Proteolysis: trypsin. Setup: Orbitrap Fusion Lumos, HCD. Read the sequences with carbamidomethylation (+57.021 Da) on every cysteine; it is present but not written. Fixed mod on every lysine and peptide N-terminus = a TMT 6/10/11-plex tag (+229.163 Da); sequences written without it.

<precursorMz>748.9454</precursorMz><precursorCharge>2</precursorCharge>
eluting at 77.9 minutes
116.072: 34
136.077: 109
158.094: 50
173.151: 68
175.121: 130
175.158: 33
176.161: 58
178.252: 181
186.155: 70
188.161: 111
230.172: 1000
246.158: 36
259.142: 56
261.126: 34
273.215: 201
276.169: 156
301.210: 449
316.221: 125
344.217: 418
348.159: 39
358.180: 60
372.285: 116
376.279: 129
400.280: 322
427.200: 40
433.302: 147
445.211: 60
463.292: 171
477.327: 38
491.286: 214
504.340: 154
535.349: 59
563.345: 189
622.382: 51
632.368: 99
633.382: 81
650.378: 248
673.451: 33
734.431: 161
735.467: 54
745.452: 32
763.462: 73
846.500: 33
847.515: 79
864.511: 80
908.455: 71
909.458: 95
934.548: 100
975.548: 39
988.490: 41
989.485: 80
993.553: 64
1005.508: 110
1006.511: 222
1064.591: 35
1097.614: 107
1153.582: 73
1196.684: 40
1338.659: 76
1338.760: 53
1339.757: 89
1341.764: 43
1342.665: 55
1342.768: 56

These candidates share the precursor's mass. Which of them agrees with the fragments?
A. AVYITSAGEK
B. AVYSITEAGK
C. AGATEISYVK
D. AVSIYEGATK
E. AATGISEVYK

B

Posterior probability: 0.99
Fragment annotation: 136.077: imm(Y), 230.172: intact tag, 273.215: a1, 301.210: b1, 372.285: a2, 376.279: y1, 400.280: b2, 433.302: y2, 504.340: y3, 535.349: a3, 563.345: b3, 622.382: a4, 632.368: b4-H2O, 633.382: y4, 650.378: b4, 734.431: y5, 735.467: a5, 745.452: b5-H2O, 763.462: b5, 846.500: b6-H2O, 847.515: y6, 864.511: b6, 934.548: y7, 975.548: b7-H2O, 993.553: b7, 1064.591: b8, 1097.614: y8, 1196.684: y9